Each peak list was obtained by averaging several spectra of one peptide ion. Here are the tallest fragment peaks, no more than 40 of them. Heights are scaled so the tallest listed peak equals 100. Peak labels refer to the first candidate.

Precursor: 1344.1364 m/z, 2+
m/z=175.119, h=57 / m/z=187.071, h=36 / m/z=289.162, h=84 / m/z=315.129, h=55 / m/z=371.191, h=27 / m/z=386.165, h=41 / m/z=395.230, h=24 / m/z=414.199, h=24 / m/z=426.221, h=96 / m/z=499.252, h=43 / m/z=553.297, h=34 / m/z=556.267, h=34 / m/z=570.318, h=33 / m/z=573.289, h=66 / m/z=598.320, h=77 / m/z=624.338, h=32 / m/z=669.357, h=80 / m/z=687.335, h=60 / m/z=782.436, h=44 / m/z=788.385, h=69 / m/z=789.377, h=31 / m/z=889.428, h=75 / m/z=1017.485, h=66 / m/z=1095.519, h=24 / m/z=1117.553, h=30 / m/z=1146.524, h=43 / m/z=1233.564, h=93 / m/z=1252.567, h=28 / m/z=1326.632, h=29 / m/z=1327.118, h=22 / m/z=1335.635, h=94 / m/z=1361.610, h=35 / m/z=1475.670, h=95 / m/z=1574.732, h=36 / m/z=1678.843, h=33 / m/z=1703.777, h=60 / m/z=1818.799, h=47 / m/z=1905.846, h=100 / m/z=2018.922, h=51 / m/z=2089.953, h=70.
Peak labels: y1 175.119, internal GE 187.071, y2 289.162, internal GEQ 315.129, b4 371.191, internal AGEQ 386.165, internal GEQV 414.199, y3 426.221, b5 499.252, y4-17 556.267, a6 570.318, y4 573.289, b6 598.320, b7 669.357, y5 687.335, b8 782.436, y6 788.385, y6+i 789.377, y7 889.428, y8 1017.485, b11-18 1095.519, y9 1146.524, y10 1233.564, precursor-17(2+) 1335.635, y11 1361.610, y12 1475.670, y13 1574.732, y14 1703.777, y15 1818.799, y16 1905.846, y17 2018.922, y18 2089.953
Best candidate: LAGEQVALSDEVNQSEQTTNFHNR (confidence 99%)
Calculated monoisotopic mass: 2686.2583 Da; Explained intensity: 89%; Backbone bonds with an ion: 20 of 23; Protein match: Glutaminase 1 (glsA1, P77454); Species: Escherichia coli

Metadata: Sample origin: Escherichia coli. Fragmentation method: HCD.